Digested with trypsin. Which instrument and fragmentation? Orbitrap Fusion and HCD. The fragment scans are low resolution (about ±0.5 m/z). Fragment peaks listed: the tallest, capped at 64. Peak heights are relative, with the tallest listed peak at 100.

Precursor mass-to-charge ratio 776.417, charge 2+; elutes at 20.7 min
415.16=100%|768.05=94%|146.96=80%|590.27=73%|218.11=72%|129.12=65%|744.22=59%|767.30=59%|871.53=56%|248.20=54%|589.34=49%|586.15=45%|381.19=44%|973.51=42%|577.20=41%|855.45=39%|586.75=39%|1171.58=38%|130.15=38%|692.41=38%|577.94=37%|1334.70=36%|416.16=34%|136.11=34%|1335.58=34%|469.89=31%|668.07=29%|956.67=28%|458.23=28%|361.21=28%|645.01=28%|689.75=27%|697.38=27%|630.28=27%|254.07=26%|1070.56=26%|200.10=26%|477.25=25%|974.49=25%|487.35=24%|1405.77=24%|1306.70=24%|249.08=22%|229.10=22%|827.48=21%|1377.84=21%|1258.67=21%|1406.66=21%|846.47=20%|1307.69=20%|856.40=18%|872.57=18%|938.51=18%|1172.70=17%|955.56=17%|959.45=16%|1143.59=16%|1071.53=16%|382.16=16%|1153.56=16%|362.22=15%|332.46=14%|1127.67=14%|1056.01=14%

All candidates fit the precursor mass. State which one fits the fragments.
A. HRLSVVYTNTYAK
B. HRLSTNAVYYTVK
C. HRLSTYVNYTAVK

HRLSVVYTNTYAK (A).

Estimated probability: 99%
Labelled peaks: 129.12 -> y1-H2O, 136.11 -> imm(Y), 146.96 -> y1, 200.10 -> y2-H2O, 218.11 -> y2, 381.19 -> y3, 382.16 -> y3 iso1, 477.25 -> b4-NH3, 630.28 -> y11++, 692.41 -> b6, 697.38 -> y6, 767.30 -> precursor-H2O++, 827.48 -> a7, 855.45 -> b7, 856.40 -> b7 iso1, 938.51 -> b8-H2O, 959.45 -> y8, 1070.56 -> b9, 1071.53 -> b9 iso1, 1143.59 -> a10, 1153.56 -> b10-H2O, 1171.58 -> b10, 1172.70 -> b10 iso1, 1258.67 -> y11, 1306.70 -> a11, 1334.70 -> b11, 1335.58 -> b11 iso1, 1405.77 -> b12, 1406.66 -> b12 iso1